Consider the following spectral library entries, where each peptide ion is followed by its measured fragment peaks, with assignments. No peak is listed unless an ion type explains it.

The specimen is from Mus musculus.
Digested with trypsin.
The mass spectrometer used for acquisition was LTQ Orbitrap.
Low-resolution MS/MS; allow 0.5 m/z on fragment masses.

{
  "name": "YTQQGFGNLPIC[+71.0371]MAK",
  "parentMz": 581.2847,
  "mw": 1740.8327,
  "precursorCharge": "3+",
  "peakList": [[349.2,2,"y(3)"],[367.3,29,"y(6)^2"],[448.7,5,"b(8)^2"],[505.5,100,"b(9)^2"],[509.3,6,"y(9)^2"],[521.2,5,"b(4)"],[522.3,2,"b(4) M+1"],[523.2,5,"y(4)"],[524.4,1,"y(4) M+1"],[611.5,6,"y(11)^2"],[636.4,4,"y(5)"],[637.4,2,"y(5) M+1"],[725.4,8,"b(6)"],[726.3,3,"b(6) M+1"],[733.4,77,"y(6)"],[734.4,26,"y(6) M+1"],[846.5,3,"y(7)"],[879.4,2,"b(8)-NH3"],[896.4,16,"b(8)"],[897.4,7,"b(8) M+1"],[992.5,3,"b(9)-NH3"],[993.5,1,"b(9)-NH3 M+1"],[1009.6,7,"b(9)"],[1010.5,3,"b(9) M+1"]]
}
Certainty: fairly confident